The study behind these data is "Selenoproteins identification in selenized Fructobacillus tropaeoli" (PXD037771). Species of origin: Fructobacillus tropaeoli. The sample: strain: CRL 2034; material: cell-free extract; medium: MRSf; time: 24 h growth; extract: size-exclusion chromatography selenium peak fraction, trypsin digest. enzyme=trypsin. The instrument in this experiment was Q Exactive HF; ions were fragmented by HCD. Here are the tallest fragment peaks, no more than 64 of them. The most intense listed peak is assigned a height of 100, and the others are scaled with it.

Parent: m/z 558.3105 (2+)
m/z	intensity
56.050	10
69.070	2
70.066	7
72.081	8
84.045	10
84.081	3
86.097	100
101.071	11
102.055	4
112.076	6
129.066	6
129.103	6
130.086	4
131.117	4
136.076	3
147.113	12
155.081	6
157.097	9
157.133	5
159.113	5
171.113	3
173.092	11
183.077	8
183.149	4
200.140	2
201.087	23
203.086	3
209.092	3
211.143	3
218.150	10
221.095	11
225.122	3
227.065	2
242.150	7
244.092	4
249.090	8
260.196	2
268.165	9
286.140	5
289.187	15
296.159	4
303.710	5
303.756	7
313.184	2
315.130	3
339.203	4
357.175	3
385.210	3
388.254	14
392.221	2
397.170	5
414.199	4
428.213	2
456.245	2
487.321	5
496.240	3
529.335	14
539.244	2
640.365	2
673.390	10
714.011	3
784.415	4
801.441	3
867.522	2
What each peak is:
m/z 147.113: y1 +K
m/z 260.196: y2 +L
m/z 529.335: y5 +PAT
m/z 867.522: y8 +PLQ
m/z 249.090: b2 +M(ox)T
m/z 129.103: y1-H2O
m/z 130.086: y1-NH3
m/z 640.365: y6-NH3
m/z 221.095: a2
m/z 339.203: int(PLQ)
m/z 70.066: imm(P)
m/z 84.045: imm(Q-NH3)
m/z 84.081: imm(K-NH3)
m/z 86.097: imm(L/I)
m/z 101.071: imm(Q)
Candidate: M(ox)TPLQPATLK
Confidence: 90%
Lower-ranked matches: none
Molecular formula: C49H86N12O15S
Mass error: +0.7 ppm
Bonds covered: 4 of 9
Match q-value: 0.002
Precursor neutral mass: 1114.606 Da